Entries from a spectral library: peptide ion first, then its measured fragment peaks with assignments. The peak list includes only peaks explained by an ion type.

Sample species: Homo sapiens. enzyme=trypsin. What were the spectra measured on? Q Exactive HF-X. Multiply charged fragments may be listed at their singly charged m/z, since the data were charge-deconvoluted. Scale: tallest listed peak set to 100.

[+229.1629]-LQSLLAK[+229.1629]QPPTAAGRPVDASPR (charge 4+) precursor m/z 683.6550
(112.087 3%) (immonium R-NH3)
(175.119 7%) (y1)
(230.171 26%) (cleaved tag)
(255.146 11%) (y2-NH3)
(272.172 4%) (y2)
(315.260 5%) (a1)
(343.255 8%) (b1)
(430.242 38%) (y4)
(471.314 6%) (b2)
(545.269 3%) (y5)
(558.347 7%) (b3)
(741.391 17%) (y7)
(784.515 6%) (b5)
(855.552 4%) (b6)
(1184.816 4%) (a7)
(1212.811 20%) (b7)
(1294.690 4%) (y13)
(1312.875 11%) (a8)
(1340.867 37%) (b8)
(1374.716 9%) (y14-NH3)
(1391.742 22%) (y14)
(1519.797 3%) (y15)
(1877.062 4%) (y16)
(1948.095 5%) (y17)
(1991.222 8%) (b15)
(2261.299 4%) (y20)
(2302.371 24%) (b18)
(2389.358 7%) (y21)
(2432.445 5%) (a20)
(2460.441 5%) (b20)
(2731.606 100%) (parent)
Match confidence: confident